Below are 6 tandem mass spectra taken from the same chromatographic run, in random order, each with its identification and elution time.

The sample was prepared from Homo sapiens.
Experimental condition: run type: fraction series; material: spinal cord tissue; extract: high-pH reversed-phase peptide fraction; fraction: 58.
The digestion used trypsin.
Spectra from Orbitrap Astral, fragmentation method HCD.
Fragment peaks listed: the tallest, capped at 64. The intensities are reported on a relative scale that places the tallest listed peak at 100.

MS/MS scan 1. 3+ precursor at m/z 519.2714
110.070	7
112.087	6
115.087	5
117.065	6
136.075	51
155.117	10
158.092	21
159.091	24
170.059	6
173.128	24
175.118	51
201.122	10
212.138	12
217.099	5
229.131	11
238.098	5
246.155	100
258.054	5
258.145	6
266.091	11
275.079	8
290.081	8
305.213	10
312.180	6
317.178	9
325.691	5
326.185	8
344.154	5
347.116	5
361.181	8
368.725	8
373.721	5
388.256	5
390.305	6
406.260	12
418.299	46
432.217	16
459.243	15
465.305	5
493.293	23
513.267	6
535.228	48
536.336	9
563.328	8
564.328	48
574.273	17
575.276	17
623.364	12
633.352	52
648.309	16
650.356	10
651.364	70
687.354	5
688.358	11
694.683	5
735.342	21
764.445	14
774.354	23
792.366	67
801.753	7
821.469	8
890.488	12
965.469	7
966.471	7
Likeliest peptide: [+304.2071]-TSASIGSLCADAR
Match probability: 0.99
Peak assignments: 175.118 y1 | 246.155 y2 | 361.181 y3 | 432.217 y4 | 535.228 y5 | 648.309 y6 | 735.342 y7 | 792.366 y8 | 406.260 b1 | 493.293 b2 | 564.328 b3 | 651.364 b4 | 764.445 b5 | 821.469 b6 | 158.092 y1-NH3 | 229.131 y2-NH3 | 344.154 y3-NH3 | 774.354 y8-H2O | 633.352 b4-H2O | 890.488 b7-H2O | 536.336 a3 | 623.364 a4 | 513.267 precursor-H2O³⁺ | 173.128 SI-CO internal | 201.122 SI internal | 217.099 LC internal | 258.145 SIG internal | 290.081 CAD internal | 112.087 R-NH3 immonium | 305.213 cleaved tag
RT (min): 5.6

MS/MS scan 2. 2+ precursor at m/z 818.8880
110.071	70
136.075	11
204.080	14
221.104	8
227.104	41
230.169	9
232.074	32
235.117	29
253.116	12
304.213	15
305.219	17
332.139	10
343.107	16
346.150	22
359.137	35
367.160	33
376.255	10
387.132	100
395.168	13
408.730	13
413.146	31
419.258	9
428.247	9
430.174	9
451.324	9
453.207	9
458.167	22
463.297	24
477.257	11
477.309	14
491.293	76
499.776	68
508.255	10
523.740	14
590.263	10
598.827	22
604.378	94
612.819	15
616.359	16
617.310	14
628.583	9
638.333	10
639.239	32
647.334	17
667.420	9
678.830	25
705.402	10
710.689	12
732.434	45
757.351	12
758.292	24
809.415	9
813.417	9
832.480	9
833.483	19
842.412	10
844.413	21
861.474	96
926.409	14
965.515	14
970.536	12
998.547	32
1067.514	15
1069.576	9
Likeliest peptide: [+304.2071]-WIQEHPEC[+57.0215]AY
Match probability: 0.99
Peak assignments: 253.116 y2 | 413.146 y3 | 639.239 y5 | 491.293 b1 | 604.378 b2 | 732.434 b3 | 861.474 b4 | 998.547 b5 | 499.776 b5²⁺ | 612.819 b7²⁺ | 758.292 y6-H2O | 463.297 a1 | 833.483 a4 | 970.536 a5 | 204.080 C[+57.0215]A-CO internal | 227.104 PE internal | 232.074 C[+57.0215]A internal | 235.117 HP internal | 387.132 PEC[+57.0215] internal | 395.168 QEH internal | 458.167 PEC[+57.0215]A internal | 110.071 H immonium | 136.075 Y immonium
RT (min): 5.5

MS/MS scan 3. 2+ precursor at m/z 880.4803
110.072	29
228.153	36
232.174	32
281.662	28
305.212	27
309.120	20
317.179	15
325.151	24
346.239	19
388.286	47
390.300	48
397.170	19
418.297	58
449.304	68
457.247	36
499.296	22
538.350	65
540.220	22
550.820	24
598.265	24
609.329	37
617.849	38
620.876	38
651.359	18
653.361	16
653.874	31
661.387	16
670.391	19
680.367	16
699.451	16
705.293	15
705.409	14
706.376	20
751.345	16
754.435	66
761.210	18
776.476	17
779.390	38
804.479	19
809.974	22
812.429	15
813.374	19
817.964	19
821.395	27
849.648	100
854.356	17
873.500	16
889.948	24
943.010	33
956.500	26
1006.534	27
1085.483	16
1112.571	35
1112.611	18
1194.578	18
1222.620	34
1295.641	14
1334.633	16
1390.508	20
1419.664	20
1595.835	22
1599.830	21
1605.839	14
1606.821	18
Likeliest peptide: [+304.2071]-ITEGVSDTN[+0.9840]SK[+304.2071]
Match probability: 0.99
Peak assignments: 538.350 y2 | 1112.571 y8 | 418.297 b1 | 705.409 b4 | 804.479 b5 | 1006.534 b7 | 1222.620 b9 | 873.500 b6-H2O | 390.300 a1 | 776.476 a5 | 305.212 cleaved tag
RT (min): 3.8

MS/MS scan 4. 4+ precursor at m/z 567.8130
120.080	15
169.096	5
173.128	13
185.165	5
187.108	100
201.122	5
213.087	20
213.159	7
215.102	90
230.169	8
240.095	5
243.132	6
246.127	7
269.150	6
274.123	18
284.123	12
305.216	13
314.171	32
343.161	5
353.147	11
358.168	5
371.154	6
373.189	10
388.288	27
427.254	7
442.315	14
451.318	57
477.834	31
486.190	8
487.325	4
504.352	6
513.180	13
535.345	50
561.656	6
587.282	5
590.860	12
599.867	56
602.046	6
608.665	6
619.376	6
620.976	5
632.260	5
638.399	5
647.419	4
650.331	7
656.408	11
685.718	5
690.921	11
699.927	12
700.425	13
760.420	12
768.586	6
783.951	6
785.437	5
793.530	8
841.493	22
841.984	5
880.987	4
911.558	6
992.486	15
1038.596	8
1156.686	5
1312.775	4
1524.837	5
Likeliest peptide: DVVIC[+57.0215]PDASLEDAK[+304.2071]K[+304.2071]
Match probability: 0.99
Peak assignments: 451.318 y1 | 442.315 y2²⁺ | 477.834 y3²⁺ | 535.345 y4²⁺ | 599.867 y5²⁺ | 656.408 y6²⁺ | 699.927 y7²⁺ | 215.102 b2 | 314.171 b3 | 427.254 b4 | 587.282 b5 | 590.860 y5-H2O²⁺ | 690.921 y7-H2O²⁺ | 783.951 y9-H2O²⁺ | 187.108 a2 | 173.128 SL-CO internal | 185.165 VI-CO internal | 201.122 SL internal | 213.087 PD internal | 213.159 VI internal | 243.132 LE internal | 246.127 IC[+57.0215]-CO internal | 274.123 IC[+57.0215] internal | 284.123 PDA internal | 371.154 PDAS internal | 373.189 VIC[+57.0215] internal | 619.376 DAK[+304.2071] internal | 305.216 cleaved tag | 700.425 y7²⁺ M+1
RT (min): 6.7

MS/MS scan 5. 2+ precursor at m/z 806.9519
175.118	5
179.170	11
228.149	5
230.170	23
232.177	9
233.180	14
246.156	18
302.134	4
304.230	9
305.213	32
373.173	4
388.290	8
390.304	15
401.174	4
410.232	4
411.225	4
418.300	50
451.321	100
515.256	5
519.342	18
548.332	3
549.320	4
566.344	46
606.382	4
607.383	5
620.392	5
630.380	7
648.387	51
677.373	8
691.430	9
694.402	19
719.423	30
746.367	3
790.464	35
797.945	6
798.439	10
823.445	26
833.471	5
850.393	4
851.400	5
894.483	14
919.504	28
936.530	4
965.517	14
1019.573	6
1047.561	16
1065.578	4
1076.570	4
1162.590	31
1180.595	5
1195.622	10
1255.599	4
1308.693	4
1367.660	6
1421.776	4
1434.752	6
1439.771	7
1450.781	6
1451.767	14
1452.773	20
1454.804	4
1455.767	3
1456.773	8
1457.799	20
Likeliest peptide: [+304.2071]-LTEAAEQN[+0.9840]K[+304.2071]
Match probability: 0.99
Peak assignments: 451.321 y1 | 566.344 y2 | 694.402 y3 | 823.445 y4 | 894.483 y5 | 965.517 y6 | 1195.622 y8 | 418.300 b1 | 519.342 b2 | 648.387 b3 | 719.423 b4 | 790.464 b5 | 919.504 b6 | 1047.561 b7 | 1162.590 b8 | 548.332 y2-H2O | 549.320 y2-NH3 | 677.373 y3-NH3 | 630.380 b3-H2O | 390.304 a1 | 620.392 a3 | 691.430 a4 | 1019.573 a7 | 797.945 precursor-H2O²⁺ | 798.439 precursor-NH3²⁺ | 302.134 TEA internal | 373.173 TEAA internal | 305.213 cleaved tag
RT (min): 3.3

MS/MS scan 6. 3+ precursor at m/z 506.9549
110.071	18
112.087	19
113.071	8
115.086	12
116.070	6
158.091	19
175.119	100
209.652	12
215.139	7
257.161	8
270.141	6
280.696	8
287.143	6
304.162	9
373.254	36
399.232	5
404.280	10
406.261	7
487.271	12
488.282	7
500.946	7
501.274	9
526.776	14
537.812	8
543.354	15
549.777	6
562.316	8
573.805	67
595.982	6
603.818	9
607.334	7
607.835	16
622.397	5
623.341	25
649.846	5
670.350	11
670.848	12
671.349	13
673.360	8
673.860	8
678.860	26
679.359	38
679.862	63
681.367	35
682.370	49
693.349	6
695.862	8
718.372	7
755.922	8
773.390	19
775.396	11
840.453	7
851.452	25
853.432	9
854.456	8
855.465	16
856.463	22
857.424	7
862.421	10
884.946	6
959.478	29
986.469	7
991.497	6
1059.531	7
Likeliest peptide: [+304.2071]-VRPSGTEDVVR
Match probability: 0.99
Peak assignments: 175.119 y1 | 373.254 y3 | 488.282 y4 | 718.372 y6 | 775.396 y7 | 862.421 y8 | 959.478 y9 | 404.280 b1 | 280.696 b2²⁺ | 573.805 b8²⁺ | 623.341 b9²⁺ | 158.091 y1-NH3 | 257.161 y2-NH3 | 549.777 y10-NH3²⁺ | 543.354 b2-NH3 | 500.946 precursor-H2O³⁺ | 501.274 precursor-NH3³⁺ | 112.087 R-NH3 immonium
RT (min): 1.7